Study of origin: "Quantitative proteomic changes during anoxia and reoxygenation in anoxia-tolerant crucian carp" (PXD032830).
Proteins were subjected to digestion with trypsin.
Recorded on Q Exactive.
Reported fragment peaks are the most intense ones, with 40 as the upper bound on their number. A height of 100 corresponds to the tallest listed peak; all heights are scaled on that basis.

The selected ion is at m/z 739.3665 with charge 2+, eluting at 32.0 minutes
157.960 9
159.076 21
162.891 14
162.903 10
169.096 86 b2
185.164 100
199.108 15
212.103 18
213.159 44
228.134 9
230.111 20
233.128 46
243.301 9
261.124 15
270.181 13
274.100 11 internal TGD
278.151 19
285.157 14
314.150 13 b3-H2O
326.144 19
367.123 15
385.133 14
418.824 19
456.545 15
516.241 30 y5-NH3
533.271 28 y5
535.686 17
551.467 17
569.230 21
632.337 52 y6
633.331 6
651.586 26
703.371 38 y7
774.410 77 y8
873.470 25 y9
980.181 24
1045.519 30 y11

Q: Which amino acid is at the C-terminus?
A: Lysine, K.

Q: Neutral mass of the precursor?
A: Applying (m/z − 1.00728) × 2 yields 1476.718 Da.

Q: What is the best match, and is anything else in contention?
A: APYTGDVAAVQNSGK - 0.99